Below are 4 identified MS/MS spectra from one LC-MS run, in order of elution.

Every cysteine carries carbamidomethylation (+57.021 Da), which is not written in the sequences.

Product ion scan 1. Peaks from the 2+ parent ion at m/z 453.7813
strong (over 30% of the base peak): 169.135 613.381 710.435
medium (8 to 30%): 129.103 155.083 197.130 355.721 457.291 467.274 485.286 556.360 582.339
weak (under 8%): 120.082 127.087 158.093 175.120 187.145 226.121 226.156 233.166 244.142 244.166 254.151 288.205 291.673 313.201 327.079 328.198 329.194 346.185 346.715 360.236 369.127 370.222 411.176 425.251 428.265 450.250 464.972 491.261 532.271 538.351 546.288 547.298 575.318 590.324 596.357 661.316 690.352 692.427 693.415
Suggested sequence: PVPGVGRPK
Conf.: 99%
Identified fragments: 127.09 (int(PG-CO)), 129.10 (y1-H2O), 155.08 (int(PG)), 169.14 (a2), 197.13 (b2), 226.16 (y2-H2O), 244.17 (y2), 254.15 (int(VPG)), 313.20 (int(VGR)), 355.72 (y7++), 370.22 (int(GVGR)), 457.29 (y4), 467.27 (int(PGVGR)), 556.36 (y5), 596.36 (y6-NH3), 613.38 (y6), 693.42 (y7-NH3), 710.44 (y7)

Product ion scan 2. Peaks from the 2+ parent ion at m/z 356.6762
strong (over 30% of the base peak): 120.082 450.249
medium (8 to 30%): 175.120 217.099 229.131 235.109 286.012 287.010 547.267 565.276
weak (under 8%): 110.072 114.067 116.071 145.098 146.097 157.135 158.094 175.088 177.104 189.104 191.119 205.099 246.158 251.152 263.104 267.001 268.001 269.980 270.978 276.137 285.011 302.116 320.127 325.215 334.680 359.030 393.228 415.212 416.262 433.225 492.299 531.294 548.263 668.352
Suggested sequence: FDGFAR
Conf.: 98%
Identified fragments: 120.08 (Imm-F), 158.09 (y1-NH3), 175.12 (y1), 177.10 (int(GF-CO)), 205.10 (int(GF)), 229.13 (y2-NH3), 235.11 (a2), 246.16 (y2), 263.10 (b2), 276.14 (int(GFA)), 302.12 (b3-H2O), 320.13 (b3), 393.23 (y3), 433.23 (y4-NH3), 450.25 (y4), 547.27 (y5-H2O), 565.28 (y5)

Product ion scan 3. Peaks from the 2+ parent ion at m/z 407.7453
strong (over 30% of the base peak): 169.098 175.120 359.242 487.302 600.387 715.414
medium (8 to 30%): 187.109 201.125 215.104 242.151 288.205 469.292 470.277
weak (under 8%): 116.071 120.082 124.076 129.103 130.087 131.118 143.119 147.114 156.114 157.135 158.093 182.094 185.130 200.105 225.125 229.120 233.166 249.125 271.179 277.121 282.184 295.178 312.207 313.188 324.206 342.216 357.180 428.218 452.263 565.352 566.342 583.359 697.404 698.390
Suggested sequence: VDIQALR
Conf.: 99%
Identified fragments: 157.14 (int(AL-CO)), 158.09 (y1-NH3), 175.12 (y1), 185.13 (int(AL)), 187.11 (a2), 200.11 (int(QA)), 201.13 (int(DI-CO)), 215.10 (b2), 229.12 (int(DI)), 242.15 (int(IQ)), 271.18 (y2-NH3), 288.21 (y2), 313.19 (int(IQA)), 342.22 (y3-NH3), 357.18 (int(DIQ)), 359.24 (y3), 428.22 (int(DIQA)), 469.29 (y4-H2O), 470.28 (y4-NH3), 487.30 (y4), 583.36 (y5-NH3), 600.39 (y5), 697.40 (y6-H2O), 698.39 (y6-NH3), 715.41 (y6)

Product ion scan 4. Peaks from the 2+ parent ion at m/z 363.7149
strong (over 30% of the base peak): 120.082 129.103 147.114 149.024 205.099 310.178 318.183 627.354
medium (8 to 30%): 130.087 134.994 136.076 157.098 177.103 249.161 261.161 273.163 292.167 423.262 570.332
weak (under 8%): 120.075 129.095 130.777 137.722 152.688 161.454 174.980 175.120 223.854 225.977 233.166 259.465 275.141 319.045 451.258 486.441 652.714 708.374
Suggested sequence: VGFLYK
Conf.: 99%
Identified fragments: 120.08 (Imm-F), 129.10 (a2), 130.09 (y1-NH3), 136.08 (Imm-Y), 147.11 (y1), 157.10 (b2), 177.10 (int(GF-CO)), 205.10 (int(GF)), 233.17 (int(FL-CO)), 261.16 (int(FL)), 292.17 (y2-H2O), 310.18 (y2), 318.18 (int(GFL)), 423.26 (y3), 570.33 (y4), 627.35 (y5)

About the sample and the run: Sample: Homo sapiens. Digestion: trypsin. Fragmentation mode: HCD.